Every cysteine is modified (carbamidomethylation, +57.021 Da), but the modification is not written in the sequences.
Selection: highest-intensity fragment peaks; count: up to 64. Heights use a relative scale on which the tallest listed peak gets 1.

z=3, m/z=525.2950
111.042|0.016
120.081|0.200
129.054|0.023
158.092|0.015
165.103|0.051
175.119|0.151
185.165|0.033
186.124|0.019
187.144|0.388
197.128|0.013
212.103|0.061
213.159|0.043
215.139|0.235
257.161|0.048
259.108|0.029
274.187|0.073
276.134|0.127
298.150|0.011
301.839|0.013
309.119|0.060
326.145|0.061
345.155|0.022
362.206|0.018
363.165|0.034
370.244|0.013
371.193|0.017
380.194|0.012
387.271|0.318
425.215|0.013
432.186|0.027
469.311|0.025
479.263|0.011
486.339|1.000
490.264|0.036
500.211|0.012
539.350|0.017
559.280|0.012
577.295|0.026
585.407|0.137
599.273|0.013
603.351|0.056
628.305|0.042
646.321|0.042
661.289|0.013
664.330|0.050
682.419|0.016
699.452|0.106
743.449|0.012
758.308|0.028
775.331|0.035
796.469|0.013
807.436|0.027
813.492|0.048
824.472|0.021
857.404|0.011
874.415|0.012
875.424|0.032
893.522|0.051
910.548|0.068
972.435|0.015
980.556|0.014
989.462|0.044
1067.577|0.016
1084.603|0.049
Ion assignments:
y(1) +R: 175.12
y(2) +V: 274.19
y(3) +L: 387.27
y(4) +V: 486.34
y(5) +V: 585.41
y(6) +N: 699.45
y(7) +N: 813.49
y(8) +P: 910.55
y(10) +SS: 1084.60
b(2) +TL: 215.14
b(3) +F: 362.21
b(4) +Q: 490.26
b(5) +S: 577.30
b(6) +S: 664.33
b(8) +PN: 875.42
b(9) +N: 989.46
y(1)-17: 158.09
y(2)-17: 257.16
y(3)-17: 370.24
y(4)-17: 469.31
y(6)-17: 682.42
y(7)-17: 796.47
y(8)-17: 893.52
y(9)-17: 980.56
y(10)-17: 1067.58
b(2)-18: 197.13
b(5)-18: 559.28
b(6)-18: 646.32
b(8)-18: 857.40
b(9)-17: 972.44
a(2): 187.14
int(VL-28): 185.17
int(PN): 212.10
int(VL): 213.16
int(FQ): 276.13
int(PNN): 326.15
int(FQS-18): 345.16
int(FQS): 363.17
int(PNNV): 425.22
imm. F: 120.08
Proposed peptide: TLFQSSPNNVVLVR
Estimated confidence: high
Mods: none; Elemental formula: C70H116N20O21; Mass error: +0.5 ppm; Share of listed intensity explained: 86%; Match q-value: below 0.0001; Residues the ladder does not order: T1-L2

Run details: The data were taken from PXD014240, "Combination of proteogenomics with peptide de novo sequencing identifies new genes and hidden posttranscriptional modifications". Species of origin: Sordaria macrospora. Sample conditions: strain: R19027 (wild type); genotype: wild type; genome: PRJNA391581; material: mycelium; time: 7 days; medium: BMM liquid medium; method: trypsin digestion, pH 8. Digestion: trypsin.